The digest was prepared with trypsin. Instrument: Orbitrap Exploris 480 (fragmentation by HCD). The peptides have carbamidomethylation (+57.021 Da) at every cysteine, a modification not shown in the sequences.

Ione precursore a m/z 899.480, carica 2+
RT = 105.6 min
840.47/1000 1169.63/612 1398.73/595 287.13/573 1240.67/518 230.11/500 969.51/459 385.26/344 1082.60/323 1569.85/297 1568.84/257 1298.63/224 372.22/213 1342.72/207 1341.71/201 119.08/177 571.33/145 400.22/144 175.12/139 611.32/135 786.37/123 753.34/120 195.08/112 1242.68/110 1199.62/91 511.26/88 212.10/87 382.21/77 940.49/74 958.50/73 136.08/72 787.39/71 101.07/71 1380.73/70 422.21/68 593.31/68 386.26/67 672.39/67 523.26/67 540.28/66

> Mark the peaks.
101.07 immonium Q, 175.12 y(1), 212.10 b(2)-H2O, 230.11 b(2), 287.13 b(3), 372.22 a(4), 382.21 b(4)-H2O, 385.26 y(3), 400.22 b(4), 571.33 y(4), 611.32 b(7)-H2O, 672.39 y(5), 840.47 y(7), 969.51 y(8), 1082.60 y(9), 1169.63 y(10), 1240.67 y(11), 1341.71 y(12), 1342.72 y(12) isotope, 1380.73 y(13)-H2O, 1398.73 y(13), 1568.84 y(15), 1569.85 y(15) isotope

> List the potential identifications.
TQGLGTASLEPATWPIR, probability 99%